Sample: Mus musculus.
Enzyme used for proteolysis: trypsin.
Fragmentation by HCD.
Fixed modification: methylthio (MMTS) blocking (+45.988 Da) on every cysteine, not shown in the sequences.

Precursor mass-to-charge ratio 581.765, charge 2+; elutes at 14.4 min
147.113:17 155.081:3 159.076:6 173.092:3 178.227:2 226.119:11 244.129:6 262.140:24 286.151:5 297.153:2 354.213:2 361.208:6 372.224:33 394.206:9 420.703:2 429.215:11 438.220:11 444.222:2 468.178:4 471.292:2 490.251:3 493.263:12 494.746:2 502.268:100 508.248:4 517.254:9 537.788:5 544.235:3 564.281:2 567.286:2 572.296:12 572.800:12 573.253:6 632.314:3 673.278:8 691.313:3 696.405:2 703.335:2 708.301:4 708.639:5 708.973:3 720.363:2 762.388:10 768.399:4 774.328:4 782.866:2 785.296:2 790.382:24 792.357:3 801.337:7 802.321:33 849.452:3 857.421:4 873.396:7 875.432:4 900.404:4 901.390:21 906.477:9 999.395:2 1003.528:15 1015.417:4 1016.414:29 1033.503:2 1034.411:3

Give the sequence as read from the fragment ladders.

The neutral mass is 1161.515 Da for the 2+ precursor at m/z 581.765.

y fragments, read from the C-terminus, starting with one water and one proton (19.018):
y1 147.113: +128.095 = K
y2 262.140: +115.027 = D
y3 361.208: +99.068 = V
y4 490.251: +129.043 = E
Remainder from the last y ion to MH+: 672.27 = a stretch of undetermined residues

Series: b; read from: N-terminus; start: a proton (1.007):
b2 286.151: +285.144 = a gap (could be E + R, or V + W, in either order)
b4 544.235: +258.084 = tentatively E + E
b5 673.278: +129.043 = E
b6 802.321: +129.043 = E
b7 901.390: +99.069 = V
b8 1016.414: +115.024 = D
Subtract the last b ion from the whole peptide (MH+, less water): 128.10 = K

From these steps alone: [gap 285.144][gap 258.084]EEVDK.

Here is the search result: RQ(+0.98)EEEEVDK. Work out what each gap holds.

Gap 285.144 -> RQ(+0.98) (285.144)
Gap 258.084 -> EE (258.085)
The peptide's calculated mass is 1161.515 Da.

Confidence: 0.99
Ion assignments: 147.113 -> y1, 244.129 -> y2-H2O, 262.140 -> y2, 286.151 -> b2, 361.208 -> y3, 490.251 -> y4, 544.235 -> b4, 573.253 -> precursor-NH3(2+), 673.278 -> b5, 774.328 -> a6, 785.296 -> b6-NH3, 802.321 -> b6, 873.396 -> a7, 901.390 -> b7, 999.395 -> b8-NH3, 1016.414 -> b8